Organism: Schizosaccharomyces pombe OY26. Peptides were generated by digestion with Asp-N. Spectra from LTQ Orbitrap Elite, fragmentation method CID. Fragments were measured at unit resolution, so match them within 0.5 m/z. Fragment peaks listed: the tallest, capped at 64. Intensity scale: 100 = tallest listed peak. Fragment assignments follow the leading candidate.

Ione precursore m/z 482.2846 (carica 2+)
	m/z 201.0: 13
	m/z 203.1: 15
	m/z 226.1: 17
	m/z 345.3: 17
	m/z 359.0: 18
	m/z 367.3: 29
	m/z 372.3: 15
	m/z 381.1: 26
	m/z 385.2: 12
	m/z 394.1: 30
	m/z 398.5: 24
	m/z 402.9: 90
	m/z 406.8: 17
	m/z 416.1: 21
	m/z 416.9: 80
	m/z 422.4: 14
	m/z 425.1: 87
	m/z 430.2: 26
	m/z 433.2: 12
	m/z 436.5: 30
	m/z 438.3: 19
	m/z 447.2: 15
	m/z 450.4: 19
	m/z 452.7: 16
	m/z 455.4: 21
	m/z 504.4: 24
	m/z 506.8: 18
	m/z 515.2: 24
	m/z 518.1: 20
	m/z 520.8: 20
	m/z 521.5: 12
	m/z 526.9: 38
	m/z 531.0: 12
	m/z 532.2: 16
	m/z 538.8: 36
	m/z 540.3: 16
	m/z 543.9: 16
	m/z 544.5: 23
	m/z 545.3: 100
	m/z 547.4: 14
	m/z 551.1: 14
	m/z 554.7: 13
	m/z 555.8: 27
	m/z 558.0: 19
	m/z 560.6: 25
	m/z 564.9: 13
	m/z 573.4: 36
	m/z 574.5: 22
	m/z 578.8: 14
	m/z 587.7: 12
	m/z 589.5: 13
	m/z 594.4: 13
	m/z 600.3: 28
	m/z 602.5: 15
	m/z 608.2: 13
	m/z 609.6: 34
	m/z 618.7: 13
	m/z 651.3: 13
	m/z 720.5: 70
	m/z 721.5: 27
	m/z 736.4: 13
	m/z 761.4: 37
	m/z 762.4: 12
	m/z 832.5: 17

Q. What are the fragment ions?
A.
* 203.1 = y2
* 573.4 = y5
* 720.5 = y6
* 425.1 = y7^2
* 547.4 = b4
* 761.4 = b6
* 832.5 = b7
* 226.1 = b2-18
* 416.9 = b7^2 or y4
* 721.5 = y6 13C
* 762.4 = b6 13C

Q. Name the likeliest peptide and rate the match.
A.
- DKFRTIAL, 99%

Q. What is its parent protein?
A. SWI/SNF and RSC complexes subunit ssr2 (ssr2, O14470), residues 496 to 503.

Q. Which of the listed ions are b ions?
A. b4, b6 and b7.

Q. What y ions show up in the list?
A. y2, y5, y6 and y7.

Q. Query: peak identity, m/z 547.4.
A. The ion observed at m/z 547.4 is b4. It represents the first 4 residues (DKFR), charge 1+.